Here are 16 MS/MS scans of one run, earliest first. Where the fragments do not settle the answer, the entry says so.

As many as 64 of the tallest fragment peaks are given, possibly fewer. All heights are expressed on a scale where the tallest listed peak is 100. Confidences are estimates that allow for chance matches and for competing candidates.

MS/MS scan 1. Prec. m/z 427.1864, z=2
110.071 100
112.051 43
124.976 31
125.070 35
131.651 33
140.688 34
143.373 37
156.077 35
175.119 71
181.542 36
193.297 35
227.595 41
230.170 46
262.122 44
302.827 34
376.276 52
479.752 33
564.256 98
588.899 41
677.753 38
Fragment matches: no assignments
Leading candidate: unknown
Precursor neutral mass: 852.358 Da

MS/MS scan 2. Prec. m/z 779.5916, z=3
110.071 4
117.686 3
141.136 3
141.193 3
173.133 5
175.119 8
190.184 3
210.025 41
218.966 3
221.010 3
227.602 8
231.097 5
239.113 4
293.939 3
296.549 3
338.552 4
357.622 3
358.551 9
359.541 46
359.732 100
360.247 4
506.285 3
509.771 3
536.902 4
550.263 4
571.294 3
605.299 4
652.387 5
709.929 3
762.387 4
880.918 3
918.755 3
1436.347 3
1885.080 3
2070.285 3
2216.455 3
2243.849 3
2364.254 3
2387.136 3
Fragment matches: no assignments
Leading candidate: no confident match
Precursor neutral mass: 2335.753 Da

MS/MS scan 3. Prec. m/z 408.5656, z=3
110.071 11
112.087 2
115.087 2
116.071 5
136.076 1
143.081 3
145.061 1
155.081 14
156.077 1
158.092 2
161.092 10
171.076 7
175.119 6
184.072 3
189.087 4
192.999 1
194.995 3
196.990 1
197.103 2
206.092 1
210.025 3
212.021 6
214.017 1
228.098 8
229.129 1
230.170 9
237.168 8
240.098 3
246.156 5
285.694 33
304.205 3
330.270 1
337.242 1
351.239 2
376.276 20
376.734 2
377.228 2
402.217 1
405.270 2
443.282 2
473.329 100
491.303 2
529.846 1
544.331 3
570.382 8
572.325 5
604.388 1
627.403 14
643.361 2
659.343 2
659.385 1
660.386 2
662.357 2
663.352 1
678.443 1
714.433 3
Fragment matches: no assignments
Leading candidate: no reliable match
Precursor neutral mass: 1222.675 Da

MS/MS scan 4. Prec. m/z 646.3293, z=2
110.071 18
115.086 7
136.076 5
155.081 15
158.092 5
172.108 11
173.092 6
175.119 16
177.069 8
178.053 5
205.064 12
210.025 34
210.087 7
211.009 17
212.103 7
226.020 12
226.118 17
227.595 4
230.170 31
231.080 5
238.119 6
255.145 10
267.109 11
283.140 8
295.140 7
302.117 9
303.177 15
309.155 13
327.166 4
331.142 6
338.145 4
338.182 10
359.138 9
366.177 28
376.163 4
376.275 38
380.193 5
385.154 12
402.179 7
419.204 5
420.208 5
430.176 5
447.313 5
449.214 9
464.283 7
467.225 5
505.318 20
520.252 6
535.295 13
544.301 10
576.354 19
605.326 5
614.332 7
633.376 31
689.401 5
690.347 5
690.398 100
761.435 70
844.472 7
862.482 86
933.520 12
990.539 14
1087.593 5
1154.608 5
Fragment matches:
mz,ion
376.275,y1 +K[TMT6plex]
862.482,y6
990.539,y7 +Q
302.117,b3 +[Acetyl]-MAG
430.176,b4 +Q
844.472,y6-H2O
402.179,a4
230.170,intact tag
Leading candidate: [Acetyl]-MAGQDSGNLK[TMT6plex]
Probability: 35%
Alternative assignments: none close
Precursor neutral mass: 1290.644 Da

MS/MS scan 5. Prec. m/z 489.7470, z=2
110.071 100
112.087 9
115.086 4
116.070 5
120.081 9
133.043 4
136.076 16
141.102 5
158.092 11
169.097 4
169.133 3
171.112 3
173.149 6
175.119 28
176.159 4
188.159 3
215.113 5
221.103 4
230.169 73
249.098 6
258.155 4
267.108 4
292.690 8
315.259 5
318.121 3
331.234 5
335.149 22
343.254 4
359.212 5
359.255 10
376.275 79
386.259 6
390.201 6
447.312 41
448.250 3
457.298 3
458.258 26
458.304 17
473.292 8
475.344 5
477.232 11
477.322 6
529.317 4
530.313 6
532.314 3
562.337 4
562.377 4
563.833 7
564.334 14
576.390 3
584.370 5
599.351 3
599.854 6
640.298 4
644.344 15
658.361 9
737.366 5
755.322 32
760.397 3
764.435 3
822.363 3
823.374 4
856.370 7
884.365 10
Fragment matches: no assignments
Leading candidate: not identified
Precursor neutral mass: 977.479 Da

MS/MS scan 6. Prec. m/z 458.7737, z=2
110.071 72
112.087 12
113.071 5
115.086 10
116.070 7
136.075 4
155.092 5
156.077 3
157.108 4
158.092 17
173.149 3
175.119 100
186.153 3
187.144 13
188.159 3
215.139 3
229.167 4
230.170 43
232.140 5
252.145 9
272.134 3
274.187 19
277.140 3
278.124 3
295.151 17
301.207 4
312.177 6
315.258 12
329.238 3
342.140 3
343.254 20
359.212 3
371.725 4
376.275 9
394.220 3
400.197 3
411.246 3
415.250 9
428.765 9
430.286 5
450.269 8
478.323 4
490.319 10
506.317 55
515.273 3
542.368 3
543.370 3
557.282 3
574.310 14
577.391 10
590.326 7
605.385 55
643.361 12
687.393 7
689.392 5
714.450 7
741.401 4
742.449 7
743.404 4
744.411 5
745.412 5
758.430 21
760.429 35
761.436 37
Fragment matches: no assignments
Leading candidate: unknown
Precursor neutral mass: 915.533 Da

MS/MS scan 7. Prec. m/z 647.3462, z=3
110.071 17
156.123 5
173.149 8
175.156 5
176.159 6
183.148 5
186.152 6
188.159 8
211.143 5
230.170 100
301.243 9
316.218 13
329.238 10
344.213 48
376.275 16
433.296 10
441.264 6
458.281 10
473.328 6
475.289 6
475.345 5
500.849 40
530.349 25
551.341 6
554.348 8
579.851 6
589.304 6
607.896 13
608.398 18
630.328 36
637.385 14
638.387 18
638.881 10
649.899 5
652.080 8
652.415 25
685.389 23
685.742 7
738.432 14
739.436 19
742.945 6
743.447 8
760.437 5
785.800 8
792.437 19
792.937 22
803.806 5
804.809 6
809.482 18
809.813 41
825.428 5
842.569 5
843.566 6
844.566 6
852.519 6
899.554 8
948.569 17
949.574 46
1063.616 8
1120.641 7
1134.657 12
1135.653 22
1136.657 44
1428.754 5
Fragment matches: no assignments
Leading candidate: unassigned
Precursor neutral mass: 1939.017 Da

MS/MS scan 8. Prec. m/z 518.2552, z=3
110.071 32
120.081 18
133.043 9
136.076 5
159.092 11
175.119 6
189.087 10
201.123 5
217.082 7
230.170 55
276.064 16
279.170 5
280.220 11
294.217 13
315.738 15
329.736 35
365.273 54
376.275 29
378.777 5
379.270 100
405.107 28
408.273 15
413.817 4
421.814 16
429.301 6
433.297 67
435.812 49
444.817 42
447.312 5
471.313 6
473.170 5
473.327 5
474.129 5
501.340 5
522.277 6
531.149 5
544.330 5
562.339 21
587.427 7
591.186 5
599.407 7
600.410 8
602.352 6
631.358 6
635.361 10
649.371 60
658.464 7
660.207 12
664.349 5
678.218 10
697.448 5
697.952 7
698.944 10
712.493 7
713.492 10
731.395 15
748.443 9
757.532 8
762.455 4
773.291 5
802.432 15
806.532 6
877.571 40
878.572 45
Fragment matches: no assignments
Leading candidate: no peptide assigned
Precursor neutral mass: 1551.744 Da

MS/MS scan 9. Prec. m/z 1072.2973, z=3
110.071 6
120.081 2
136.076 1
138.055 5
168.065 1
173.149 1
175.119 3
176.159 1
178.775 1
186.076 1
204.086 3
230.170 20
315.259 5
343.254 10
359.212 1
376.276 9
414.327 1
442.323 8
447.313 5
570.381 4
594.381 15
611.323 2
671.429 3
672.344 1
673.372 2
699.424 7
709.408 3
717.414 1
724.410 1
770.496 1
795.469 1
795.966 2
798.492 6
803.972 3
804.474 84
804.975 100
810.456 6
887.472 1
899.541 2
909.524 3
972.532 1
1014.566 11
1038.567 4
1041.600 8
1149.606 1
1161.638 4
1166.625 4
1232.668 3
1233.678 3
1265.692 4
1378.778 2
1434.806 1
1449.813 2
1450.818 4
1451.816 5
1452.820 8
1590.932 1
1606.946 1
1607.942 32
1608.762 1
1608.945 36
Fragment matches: no assignments
Leading candidate: no confident match
Precursor neutral mass: 3213.870 Da

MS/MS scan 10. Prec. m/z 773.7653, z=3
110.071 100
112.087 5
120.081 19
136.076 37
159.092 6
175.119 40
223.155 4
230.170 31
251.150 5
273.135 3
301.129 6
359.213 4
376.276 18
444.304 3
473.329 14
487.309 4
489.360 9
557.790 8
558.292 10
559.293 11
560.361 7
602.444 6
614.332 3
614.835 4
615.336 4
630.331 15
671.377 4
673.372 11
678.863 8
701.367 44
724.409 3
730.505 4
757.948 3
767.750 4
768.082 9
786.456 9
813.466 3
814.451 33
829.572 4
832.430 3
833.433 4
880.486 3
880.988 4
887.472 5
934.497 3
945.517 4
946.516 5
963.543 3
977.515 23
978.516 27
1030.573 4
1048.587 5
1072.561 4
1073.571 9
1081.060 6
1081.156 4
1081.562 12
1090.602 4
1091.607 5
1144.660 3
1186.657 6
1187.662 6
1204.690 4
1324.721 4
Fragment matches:
mz,ion
376.276,y1 +K[TMT6plex]
489.360,y2 +I
602.444,y3 +L
730.505,y4 +Q
829.572,y5 +V
487.309,b3 +[TMT6plex]-SAV
673.372,b5 +GE
786.456,b6 +L
768.082,p-NH3^3+
230.170,intact tag
Leading candidate: [TMT6plex]-SAVGELSDDSSNVVQLIK[TMT6plex]
Probability: 90%
Alternative assignments: none close
Precursor neutral mass: 2318.274 Da
Probably co-isolated: [TMT6plex]-EAEAAIYHLQLFEELRR [z=3] - y1 175.119, y3 444.304, b3 559.293, b4 630.331, b5 701.367, b6 814.451, b7 977.515, y8 1090.602

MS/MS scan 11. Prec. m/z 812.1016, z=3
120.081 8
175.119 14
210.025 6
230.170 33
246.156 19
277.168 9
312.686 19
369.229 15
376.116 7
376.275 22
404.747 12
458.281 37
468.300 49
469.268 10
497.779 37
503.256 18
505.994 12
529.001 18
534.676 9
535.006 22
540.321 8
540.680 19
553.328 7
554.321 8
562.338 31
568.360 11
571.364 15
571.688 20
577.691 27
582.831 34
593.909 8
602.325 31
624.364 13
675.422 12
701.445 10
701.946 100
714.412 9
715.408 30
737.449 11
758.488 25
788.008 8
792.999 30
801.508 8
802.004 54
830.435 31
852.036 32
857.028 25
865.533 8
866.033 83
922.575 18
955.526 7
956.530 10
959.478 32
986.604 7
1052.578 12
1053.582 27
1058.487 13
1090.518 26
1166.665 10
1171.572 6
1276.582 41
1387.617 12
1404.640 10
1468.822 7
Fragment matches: no assignments
Leading candidate: no confident match
Precursor neutral mass: 2433.283 Da
Seems to contain ions of: [TMT6plex]-K[TMT6plex]K[TMT6plex]LETDISQIQGEMEDIVQEAR [z=4] - y1 175.119, y2 246.156, y4 503.256, y5 602.325, y6 715.408, y7 830.435, y8 959.478, y9 1090.518, y11 1276.582, y12 1404.640

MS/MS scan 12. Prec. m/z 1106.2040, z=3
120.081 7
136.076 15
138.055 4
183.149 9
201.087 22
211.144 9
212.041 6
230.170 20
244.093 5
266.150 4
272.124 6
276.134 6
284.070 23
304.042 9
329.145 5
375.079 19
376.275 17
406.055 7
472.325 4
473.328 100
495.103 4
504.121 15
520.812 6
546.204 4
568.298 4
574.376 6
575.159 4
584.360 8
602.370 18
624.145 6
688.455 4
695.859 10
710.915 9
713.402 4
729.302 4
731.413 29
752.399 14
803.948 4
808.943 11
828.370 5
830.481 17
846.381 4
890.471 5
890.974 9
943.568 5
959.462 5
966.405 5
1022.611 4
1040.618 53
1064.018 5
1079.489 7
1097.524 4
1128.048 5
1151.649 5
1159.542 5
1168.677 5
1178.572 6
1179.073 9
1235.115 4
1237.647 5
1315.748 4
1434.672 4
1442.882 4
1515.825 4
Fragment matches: no assignments
Leading candidate: unidentified
Precursor neutral mass: 3315.590 Da

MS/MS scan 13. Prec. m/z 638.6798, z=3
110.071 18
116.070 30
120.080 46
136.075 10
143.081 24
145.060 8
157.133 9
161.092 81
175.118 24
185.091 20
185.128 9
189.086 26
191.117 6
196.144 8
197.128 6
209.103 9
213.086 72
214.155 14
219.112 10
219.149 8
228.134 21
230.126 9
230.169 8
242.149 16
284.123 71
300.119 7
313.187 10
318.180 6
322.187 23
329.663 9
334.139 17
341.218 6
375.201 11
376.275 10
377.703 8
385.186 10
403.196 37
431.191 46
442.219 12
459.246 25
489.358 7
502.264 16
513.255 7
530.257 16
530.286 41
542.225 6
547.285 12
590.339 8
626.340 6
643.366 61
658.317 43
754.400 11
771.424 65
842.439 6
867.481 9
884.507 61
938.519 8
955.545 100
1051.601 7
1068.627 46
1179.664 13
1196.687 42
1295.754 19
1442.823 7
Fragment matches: no assignments
Leading candidate: unknown
Precursor neutral mass: 1913.018 Da

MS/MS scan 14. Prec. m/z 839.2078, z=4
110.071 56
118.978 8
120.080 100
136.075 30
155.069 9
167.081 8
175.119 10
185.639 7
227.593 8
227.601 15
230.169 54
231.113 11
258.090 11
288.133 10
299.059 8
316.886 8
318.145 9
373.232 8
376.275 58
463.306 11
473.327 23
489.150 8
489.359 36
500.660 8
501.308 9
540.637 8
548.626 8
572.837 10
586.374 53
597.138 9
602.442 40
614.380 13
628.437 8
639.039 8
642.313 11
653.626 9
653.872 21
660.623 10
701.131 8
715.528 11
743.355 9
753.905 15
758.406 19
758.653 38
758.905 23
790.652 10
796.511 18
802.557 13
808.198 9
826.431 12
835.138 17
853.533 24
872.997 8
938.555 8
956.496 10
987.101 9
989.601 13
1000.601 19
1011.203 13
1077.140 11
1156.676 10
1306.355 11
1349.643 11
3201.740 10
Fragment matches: no assignments
Leading candidate: no reliable match
Precursor neutral mass: 3352.802 Da

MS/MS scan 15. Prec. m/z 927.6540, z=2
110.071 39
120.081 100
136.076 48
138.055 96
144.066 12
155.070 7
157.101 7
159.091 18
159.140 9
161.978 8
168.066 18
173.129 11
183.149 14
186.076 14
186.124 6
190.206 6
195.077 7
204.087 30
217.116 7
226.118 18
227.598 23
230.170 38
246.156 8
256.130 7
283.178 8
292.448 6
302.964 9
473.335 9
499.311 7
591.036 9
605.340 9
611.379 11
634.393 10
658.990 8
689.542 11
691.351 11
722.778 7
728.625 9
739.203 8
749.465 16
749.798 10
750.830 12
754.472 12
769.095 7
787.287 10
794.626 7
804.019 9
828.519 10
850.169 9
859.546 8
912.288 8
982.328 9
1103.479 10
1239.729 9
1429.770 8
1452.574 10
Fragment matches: no assignments
Leading candidate: not identified
Precursor neutral mass: 1853.293 Da

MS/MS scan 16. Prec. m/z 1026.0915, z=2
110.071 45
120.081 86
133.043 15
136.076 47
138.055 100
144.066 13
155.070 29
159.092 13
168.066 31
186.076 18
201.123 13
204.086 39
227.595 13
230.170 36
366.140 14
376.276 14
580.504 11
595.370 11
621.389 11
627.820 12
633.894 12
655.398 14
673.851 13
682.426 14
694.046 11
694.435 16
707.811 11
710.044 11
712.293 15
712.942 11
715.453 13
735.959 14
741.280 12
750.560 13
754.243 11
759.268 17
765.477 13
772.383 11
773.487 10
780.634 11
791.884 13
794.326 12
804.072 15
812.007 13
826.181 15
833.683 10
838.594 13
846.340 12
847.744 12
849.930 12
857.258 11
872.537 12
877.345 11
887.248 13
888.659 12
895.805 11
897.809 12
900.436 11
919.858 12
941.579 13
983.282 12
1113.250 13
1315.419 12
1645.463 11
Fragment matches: no assignments
Leading candidate: unknown
Precursor neutral mass: 2050.168 Da

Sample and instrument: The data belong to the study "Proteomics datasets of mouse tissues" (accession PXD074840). Taxonomy: Mus musculus. Conditions of this sample: strain: C57BL/6N; sex: male and female mixed in TMT set. The digestion used trypsin. Setup: Orbitrap Exploris 240, HCD.